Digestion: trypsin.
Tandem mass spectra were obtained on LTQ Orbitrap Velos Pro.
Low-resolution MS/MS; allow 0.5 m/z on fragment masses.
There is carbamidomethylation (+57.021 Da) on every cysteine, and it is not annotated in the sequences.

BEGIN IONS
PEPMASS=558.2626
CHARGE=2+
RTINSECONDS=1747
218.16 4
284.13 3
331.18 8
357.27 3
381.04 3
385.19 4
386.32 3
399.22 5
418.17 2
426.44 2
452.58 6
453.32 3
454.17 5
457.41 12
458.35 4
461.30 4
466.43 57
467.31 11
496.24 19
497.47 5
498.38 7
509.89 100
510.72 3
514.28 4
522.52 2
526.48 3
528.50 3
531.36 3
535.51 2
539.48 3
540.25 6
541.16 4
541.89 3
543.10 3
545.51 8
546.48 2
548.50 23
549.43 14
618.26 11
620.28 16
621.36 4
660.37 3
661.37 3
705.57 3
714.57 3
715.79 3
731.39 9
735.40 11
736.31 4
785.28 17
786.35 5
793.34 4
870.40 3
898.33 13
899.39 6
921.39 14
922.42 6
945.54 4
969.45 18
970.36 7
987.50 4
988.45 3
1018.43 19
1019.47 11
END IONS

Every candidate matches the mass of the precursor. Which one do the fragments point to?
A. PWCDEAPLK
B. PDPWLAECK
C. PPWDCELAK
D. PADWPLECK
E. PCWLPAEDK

C.

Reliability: firm, 99%
Interpreted peaks: 218.16: y2, 331.18: y3, 496.24: b4, 509.89: y8(2+), 620.28: y5, 621.36: y5 13C, 735.40: y6, 736.31: y6 13C, 785.28: b6, 786.35: b6 13C, 870.40: a7, 898.33: b7, 899.39: b7 13C, 921.39: y7, 922.42: y7 13C, 969.45: b8, 970.36: b8 13C, 1018.43: y8, 1019.47: y8 13C